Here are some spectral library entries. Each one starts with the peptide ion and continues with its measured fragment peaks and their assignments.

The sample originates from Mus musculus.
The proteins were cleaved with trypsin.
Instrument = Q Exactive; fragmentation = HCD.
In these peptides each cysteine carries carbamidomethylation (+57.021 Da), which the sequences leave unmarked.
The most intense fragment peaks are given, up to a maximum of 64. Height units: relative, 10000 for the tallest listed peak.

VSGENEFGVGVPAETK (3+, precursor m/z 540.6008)
'1169.651' '995'
'1070.582' '1536'
'882.501' '2639'
'857.469' '843' <y9>
'820.344' '1015' <b8>
'813.445' '1522'
'803.321' '648' <b8-NH3>
'802.336' '443' <b8-H2O>
'701.381' '2798' <y7>
'644.362' '406' <y6>
'616.256' '901' <b6>
'599.233' '371' <b6-NH3>
'589.329' '1669'
'571.235' '562'
'545.292' '10000' <y5>
'527.281' '1147' <y5-H2O>
'517.188' '552'
'499.178' '366'
'490.261' '2008'
'448.240' '1052' <y4>
'412.218' '422'
'399.186' '1023' <internal-PAET>
'389.725' '1152'
'388.145' '378' <internal-SGEN>
'381.175' '461'
'377.201' '700' <y3>
'361.218' '923'
'359.191' '1306' <y3-H2O>
'343.160' '363'
'325.186' '1266' <internal-GVPA>
'298.139' '2480' <internal-PAE>
'274.103' '394' <internal-SGE>
'273.149' '2144' <y5++>
'270.143' '421'
'262.150' '394'
'248.160' '2094' <y2>
'245.124' '378'
'244.165' '496'
'244.092' '786' <internal-EN>
'229.118' '666'
'228.170' '373'
'226.118' '3337' <b3-H2O>
'214.117' '689' <internal-GVG>
'201.122' '714'
'198.123' '681'
'197.128' '497' <internal-VP>
'187.144' '595'
'187.107' '722' <b2>
'187.071' '468' <internal-GE>
'183.149' '927'
'183.112' '380'
'175.118' '1689'
'173.128' '361'
'169.096' '2091' <b2-H2O>
'159.112' '540' <a2>
'158.092' '369'
'157.097' '583' <internal-GV>
'147.112' '1068' <y1>
'141.102' '948'
'136.075' '760'
'130.086' '825' <y1-NH3>
'129.102' '7905' <y1-H2O>
'120.080' '6055' <imm F>
'115.086' '780'
Estimated probability: 0.99